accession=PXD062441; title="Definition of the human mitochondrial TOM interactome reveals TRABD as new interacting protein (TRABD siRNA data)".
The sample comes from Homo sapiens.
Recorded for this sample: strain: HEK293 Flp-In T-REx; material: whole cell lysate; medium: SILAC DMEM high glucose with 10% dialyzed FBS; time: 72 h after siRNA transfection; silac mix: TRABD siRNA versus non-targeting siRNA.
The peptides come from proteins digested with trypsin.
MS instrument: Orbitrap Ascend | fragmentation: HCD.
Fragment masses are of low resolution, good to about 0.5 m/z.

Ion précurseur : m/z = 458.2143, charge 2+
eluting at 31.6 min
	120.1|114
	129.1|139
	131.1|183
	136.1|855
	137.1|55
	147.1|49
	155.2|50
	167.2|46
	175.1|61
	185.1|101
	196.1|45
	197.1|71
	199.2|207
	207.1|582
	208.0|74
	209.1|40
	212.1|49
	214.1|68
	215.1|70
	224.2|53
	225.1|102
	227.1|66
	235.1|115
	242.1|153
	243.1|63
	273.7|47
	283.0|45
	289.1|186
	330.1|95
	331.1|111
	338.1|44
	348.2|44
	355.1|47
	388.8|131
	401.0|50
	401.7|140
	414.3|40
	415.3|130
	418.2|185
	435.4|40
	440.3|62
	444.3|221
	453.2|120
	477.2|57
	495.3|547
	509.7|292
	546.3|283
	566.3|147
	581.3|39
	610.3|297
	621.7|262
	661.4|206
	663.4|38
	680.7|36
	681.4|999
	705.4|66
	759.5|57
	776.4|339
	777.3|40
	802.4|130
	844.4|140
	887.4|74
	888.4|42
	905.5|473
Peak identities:
m/z 120.1: immonium F
m/z 136.1: immonium Y
m/z 167.2: y1-H2O
m/z 185.1: y1
m/z 207.1: a2
m/z 235.1: b2
m/z 330.1: y2-H2O
m/z 348.2: y2
m/z 477.2: y3-H2O
m/z 495.3: y3
m/z 610.3: y4
m/z 663.4: y5-H2O
m/z 681.4: y5
m/z 844.4: y6
Top candidate: AYADFYR[Label:13C(6)15N(4)] (confidence 99%)
Modified residues: a heavy SILAC label on R7 | Calculated monoisotopic mass: 914.4162 Da | Mass error: -2.3 ppm | Intensity explained: 41% | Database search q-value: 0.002 | From protein: Cytochrome c oxidase subunit 6C (COX6C, P09669) | Species: Homo sapiens | Precursor neutral mass: 914.414 Da